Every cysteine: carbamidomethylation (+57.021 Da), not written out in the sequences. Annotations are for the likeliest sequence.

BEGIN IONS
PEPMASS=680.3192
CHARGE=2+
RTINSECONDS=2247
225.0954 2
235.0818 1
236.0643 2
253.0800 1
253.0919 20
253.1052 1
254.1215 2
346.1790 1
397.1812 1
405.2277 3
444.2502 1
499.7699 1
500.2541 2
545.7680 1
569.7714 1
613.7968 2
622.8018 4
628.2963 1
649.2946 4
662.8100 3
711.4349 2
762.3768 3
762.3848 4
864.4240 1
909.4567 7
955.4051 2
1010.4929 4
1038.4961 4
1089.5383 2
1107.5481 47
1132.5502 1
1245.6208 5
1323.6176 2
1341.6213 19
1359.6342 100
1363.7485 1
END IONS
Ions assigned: 225.0954 [a(2)], 235.0818 [b(2)-H2O], 253.0919 [b(2)], 405.2277 [y(3)], 545.7680 [y(9)-NH3(2+)], 613.7968 [y(10)-H2O(2+)], 622.8018 [y(10)(2+)], 649.2946 [y(5)], 762.3848 [y(6)], 909.4567 [y(7)], 955.4051 [b(8)], 1010.4929 [y(8)], 1089.5383 [y(9)-H2O], 1107.5481 [y(9)], 1359.6342 [parent]
Match: DHPTFIEDVMR, probability 0.99
Formula: C59H90N16O19S | Calculated mass: 1358.6289 Da | Precursor mass error: -3.7 ppm | Share of listed intensity explained: 78% | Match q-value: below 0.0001 | Taxon: Caulobacter vibrioides | Measured neutral mass: 1358.624 Da | Order not shown by the fragments: E7-D8, V9-R11

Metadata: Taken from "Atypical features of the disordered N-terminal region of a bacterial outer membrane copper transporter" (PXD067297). organism=Caulobacter vibrioides NA1000. Sample details: strain: NA1000; medium: PYE. Proteins were proteolysed with trypsin. MS instrument: timsTOF Pro.